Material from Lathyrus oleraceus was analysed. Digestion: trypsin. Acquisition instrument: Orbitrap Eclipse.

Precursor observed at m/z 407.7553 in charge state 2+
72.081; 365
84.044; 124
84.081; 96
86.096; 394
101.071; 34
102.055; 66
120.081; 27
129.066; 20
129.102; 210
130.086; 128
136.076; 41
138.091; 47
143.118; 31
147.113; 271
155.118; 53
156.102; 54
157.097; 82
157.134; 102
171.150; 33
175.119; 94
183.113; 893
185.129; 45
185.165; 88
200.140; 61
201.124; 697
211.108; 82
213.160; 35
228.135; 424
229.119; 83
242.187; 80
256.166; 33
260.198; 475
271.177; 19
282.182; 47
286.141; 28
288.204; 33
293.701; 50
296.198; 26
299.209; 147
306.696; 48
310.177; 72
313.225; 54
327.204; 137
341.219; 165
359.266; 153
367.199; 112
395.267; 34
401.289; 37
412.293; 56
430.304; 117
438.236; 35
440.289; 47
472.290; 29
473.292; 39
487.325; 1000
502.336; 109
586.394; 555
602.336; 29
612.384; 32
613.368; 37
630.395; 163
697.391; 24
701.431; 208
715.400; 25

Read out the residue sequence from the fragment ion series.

The precursor at m/z 407.7553, charge 2+, has a neutral mass of 813.496 Da.

y ions: C-terminus first, starting mass water plus a proton (19.018):
y1 147.113: +128.095 = K
y2 260.198: +113.085 = L/I
y3 359.266: +99.068 = V
y4 430.304: +71.038 = A
y5 487.325: +57.021 = G
y6 586.394: +99.069 = V
MH+ - last y ion: 228.11 = a gap that could be D + L/I, or E + V, or M + P

From these steps alone: [228.11]VGAVLK. L = Leu or Ile.

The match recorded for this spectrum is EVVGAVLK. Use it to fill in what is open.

228.11: EV, 228.111 by calculation
Peptide mass: 813.496 Da (calculated).

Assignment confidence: near certain, 99%
Ion assignments: 72.081 [immonium V], 84.044 [immonium E-18], 84.081 [immonium K-17], 86.096 [immonium L/I], 101.071 [int GA-28], 102.055 [a1], 129.066 [int GA], 129.102 [y1-18], 130.086 [y1-17], 147.113 [y1], 157.097 [int VG], 185.165 [int VL-28], 201.124 [a2], 211.108 [b2-18], 213.160 [int VL], 228.135 [int VGA], 229.119 [b2], 242.187 [y2-18], 256.166 [int VVG], 260.198 [y2], 293.701 [y6^2], 310.177 [b3-18], 327.204 [int VVGA], 341.219 [int GAVL], 359.266 [y3], 367.199 [b4-18], 412.293 [y4-18], 430.304 [y4], 438.236 [b5-18], 487.325 [y5], 586.394 [y6]
Likely also present: IAQTLLR/2 at m/z 407.76, with 175.119 [y1], 185.129 [b2], 288.204 [y2], 401.289 [y3], 502.336 [y4], 630.395 [y5], 701.431 [y6]